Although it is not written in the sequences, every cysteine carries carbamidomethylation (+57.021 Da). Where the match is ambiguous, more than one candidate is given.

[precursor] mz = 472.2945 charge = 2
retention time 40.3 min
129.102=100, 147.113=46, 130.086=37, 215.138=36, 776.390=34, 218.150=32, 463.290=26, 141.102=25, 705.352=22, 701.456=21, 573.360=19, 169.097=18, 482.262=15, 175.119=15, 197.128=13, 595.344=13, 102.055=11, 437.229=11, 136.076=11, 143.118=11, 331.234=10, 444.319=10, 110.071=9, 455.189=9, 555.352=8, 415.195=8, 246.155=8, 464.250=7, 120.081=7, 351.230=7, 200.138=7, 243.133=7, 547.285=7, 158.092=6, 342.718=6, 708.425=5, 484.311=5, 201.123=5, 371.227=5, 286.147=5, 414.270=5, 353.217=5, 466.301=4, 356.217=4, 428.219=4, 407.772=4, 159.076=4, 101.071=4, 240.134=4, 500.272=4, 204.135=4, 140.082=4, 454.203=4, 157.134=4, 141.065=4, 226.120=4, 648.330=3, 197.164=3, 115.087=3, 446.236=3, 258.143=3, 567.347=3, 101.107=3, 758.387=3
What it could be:
#1 ELKELLAK - almost certain, 99%
PTMs: none
Precursor mass error: -0.6 ppm
Bond coverage: 7 of 7
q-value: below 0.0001
Source protein: ABC transporter, periplasmic substrate-binding protein (Rmet_1211, Q1LP29)
Protein positions: 180-187
Species: Cupriavidus metallidurans
Measured neutral mass: 942.574 Da
Fragment annotation: immonium K 101.107 | a1 102.055 | y1-H2O 129.102 | y1-NH3 130.086 | y1 147.113 | y2-H2O 200.138 | y2-NH3 201.123 | a2 215.138 | y2 218.150 | internal-KE-H2O 240.134 | b2 243.133 | internal-KE 258.143 | y3 331.234 | y6-NH3(2+) 342.718 | y6(2+) 351.230 | b3-H2O 353.217 | internal-ELL 356.217 | b3 371.227 | y7(2+) 407.772 | y4 444.319 | precursor-H2O(2+) 463.290 | b4-H2O 482.262 | internal-LKEL 484.311 | b4 500.272 | y5-H2O 555.352 | y5 573.360 | b5-H2O 595.344 | y6 701.456 | b6-H2O 708.425

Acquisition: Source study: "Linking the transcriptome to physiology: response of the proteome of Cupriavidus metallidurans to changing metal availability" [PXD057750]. The sample derives from Cupriavidus metallidurans CH34. Sample details: medium: Tris-buffered mineral salt medium with sodium gluconate. The peptides come from proteins digested with trypsin. Spectra were recorded on Orbitrap Exploris 480 using HCD fragmentation.